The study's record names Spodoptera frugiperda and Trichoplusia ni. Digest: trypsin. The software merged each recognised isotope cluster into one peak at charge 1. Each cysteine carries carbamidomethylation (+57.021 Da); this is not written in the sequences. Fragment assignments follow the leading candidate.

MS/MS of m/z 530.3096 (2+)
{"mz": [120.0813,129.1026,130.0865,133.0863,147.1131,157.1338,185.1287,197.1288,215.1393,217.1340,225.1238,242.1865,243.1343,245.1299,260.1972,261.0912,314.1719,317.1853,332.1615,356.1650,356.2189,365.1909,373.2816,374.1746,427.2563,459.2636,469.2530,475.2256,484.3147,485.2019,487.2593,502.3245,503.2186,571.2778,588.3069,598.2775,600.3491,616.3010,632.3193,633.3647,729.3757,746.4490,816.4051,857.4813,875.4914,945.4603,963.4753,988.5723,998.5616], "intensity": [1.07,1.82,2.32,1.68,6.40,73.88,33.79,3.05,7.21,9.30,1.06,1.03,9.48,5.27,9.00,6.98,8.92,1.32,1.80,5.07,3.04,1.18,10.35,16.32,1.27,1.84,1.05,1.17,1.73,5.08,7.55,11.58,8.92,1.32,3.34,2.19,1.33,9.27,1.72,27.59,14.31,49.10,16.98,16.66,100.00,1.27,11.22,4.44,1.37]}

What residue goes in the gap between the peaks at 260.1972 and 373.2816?
Subtraction gives 113.0844, which matches the residue mass of leucine or isoleucine (L/I) (113.0841).

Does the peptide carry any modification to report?
No, none to report.

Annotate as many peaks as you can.
147.1131: y1
260.1972: y2
373.2816: y3
502.3245: y4
633.3647: y5
317.1853: y5++
746.4490: y6
875.4914: y7
988.5723: y8
185.1287: b2
314.1719: b3
427.2563: b4
129.1026: y1-H2O
130.0865: y1-NH3
242.1865: y2-H2O
484.3147: y4-H2O
857.4813: y7-H2O
157.1338: a2
215.1393: int. LE-CO
225.1238: int. LE-H2O
243.1343: int. LE
245.1299: int. LM
261.0912: int. ME
356.1650: int. ELM-H2O
356.2189: int. LEL
374.1746: int. ELM
487.2593: int. LELM
503.2186: int. ELME

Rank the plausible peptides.
ALELMELLK - confident, 99%

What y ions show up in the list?
y1, y2, y3, y4, y5, y6, y7 and y8.